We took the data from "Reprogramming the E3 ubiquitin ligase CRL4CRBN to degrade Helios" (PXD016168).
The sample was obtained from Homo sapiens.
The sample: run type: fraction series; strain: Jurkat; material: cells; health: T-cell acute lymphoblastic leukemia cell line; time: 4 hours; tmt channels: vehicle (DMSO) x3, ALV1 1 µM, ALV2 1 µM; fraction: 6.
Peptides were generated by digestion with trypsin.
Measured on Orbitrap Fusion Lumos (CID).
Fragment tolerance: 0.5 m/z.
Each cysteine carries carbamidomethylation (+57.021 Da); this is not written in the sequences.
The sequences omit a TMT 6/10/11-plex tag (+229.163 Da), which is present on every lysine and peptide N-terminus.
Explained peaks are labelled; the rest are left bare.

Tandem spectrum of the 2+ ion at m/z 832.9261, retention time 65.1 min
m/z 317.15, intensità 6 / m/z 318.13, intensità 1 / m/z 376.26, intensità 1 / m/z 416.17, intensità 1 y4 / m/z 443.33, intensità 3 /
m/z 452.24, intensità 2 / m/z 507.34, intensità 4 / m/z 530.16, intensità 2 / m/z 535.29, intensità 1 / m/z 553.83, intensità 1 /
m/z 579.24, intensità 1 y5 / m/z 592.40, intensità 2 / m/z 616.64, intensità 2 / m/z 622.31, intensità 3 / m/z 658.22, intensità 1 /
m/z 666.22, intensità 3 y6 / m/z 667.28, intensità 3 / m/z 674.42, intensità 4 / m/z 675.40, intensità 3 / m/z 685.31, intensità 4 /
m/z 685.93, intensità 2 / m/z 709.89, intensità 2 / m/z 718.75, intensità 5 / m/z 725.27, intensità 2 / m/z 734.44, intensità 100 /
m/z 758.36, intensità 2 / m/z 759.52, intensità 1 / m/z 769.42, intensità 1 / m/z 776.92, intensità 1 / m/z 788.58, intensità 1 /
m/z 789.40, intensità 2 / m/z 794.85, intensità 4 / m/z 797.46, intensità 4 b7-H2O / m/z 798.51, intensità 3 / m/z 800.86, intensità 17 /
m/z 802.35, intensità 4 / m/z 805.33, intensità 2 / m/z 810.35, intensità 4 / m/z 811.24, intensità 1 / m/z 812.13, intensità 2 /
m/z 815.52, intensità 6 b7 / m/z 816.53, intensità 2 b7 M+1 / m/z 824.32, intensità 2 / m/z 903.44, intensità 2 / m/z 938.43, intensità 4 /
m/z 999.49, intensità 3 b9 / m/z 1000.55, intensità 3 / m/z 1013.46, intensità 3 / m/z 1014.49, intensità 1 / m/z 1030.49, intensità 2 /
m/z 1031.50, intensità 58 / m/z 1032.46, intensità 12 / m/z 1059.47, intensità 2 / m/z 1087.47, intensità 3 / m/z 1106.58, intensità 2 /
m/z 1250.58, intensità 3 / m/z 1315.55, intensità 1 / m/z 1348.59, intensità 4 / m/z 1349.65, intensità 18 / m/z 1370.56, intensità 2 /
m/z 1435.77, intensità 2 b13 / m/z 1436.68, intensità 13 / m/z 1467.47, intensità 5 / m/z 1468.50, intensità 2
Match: SQANGAGALSYVSPN - 0.85
Formula: C68[13C]4H114N19[15N]O25
Precursor error: +0.5 ppm
Explained intensity: 6%
Bonds covered: 5 of 14
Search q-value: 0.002
Protein: Poly(A)-specific ribonuclease PARN (PARN, O95453)
Protein positions: 151-165
Neutral mass: 1663.838 Da
Peptide ends: one end was not made by the enzyme